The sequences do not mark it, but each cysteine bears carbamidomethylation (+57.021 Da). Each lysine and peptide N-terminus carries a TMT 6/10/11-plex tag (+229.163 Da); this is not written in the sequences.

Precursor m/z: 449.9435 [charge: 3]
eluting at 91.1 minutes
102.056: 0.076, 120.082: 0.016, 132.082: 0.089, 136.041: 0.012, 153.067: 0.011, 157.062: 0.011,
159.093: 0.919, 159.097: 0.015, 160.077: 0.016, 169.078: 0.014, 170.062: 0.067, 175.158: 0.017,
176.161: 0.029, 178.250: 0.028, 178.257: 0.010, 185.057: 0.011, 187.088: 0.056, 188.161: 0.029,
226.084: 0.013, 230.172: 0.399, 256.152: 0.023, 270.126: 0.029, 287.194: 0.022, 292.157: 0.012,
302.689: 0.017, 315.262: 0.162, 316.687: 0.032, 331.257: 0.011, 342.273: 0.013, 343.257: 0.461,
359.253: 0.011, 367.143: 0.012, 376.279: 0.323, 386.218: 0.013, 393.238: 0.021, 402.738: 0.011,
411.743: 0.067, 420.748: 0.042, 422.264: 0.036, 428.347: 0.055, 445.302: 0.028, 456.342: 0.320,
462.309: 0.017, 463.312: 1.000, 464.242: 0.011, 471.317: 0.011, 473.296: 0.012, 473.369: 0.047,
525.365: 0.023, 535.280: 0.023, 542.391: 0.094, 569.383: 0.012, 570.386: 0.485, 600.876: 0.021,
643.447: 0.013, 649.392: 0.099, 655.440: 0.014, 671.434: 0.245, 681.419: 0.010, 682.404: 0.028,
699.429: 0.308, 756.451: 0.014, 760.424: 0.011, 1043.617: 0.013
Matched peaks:
m/z 376.279: y1 +K
m/z 463.312: y2 +S
m/z 649.392: y3 +W
m/z 343.257: b1 +L
m/z 456.342: b2 +L
m/z 570.386: b3 +N
m/z 699.429: b4 +E
m/z 359.253: y1-NH3
m/z 445.302: y2-H2O
m/z 316.687: y3-NH3^2
m/z 760.424: y4-H2O
m/z 681.419: b4-H2O
m/z 682.404: b4-NH3
m/z 315.262: a1
m/z 428.347: a2
m/z 542.391: a3
m/z 671.434: a4
m/z 102.056: imm E
m/z 159.093: imm W
m/z 230.172: intact tag
Peptide: LLNEWSK (0.99)
Chemical formula: C57[13C]8H104N12[15N]2O16; Calculated monoisotopic mass: 1346.7964 Da; Matched intensity: 83%; Protein's organism: Desulfitobacterium hafniense; Observed mass: 1346.809 Da; Order not shown by the fragments: none

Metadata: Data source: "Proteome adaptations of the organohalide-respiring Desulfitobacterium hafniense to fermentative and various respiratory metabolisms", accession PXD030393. The sample was taken from Desulfitobacterium hafniense DCB-2. Sample details: strain: DCB-2; material: cells; extract: OFF-Gel peptide fraction; fraction: 07. The digest was prepared with trypsin. The instrument in this experiment was Orbitrap Fusion Lumos; ions were fragmented by HCD.